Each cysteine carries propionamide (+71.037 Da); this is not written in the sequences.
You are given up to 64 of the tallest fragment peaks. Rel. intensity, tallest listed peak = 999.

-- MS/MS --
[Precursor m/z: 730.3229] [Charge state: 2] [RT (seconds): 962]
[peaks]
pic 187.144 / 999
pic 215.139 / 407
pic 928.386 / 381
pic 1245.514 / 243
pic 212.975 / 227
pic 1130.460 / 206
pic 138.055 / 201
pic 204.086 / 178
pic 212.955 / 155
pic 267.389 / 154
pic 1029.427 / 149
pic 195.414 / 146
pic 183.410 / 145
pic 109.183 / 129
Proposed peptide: TLDTTGCM[Oxidation]SSQTK
Conf.: fairly confident
Also possible: none found
Formula: C56H98N16O25S2
Calculated monoisotopic mass: 1458.6330 Da
Bonds covered: 4 of 12
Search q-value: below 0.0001
Identified fragments:
187.14 a2
215.14 b2
928.39 y8
1029.43 y9
1130.46 y10
1245.51 y11

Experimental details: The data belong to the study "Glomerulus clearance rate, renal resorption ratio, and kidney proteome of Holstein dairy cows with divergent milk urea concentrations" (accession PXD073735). Biological source: Bos taurus. Sample details: strain: German Holstein; material: kidney cortex and medulla; medium: total mixed ration, 15% crude protein. Proteins were proteolysed with trypsin. Source instrument: Q Exactive HF.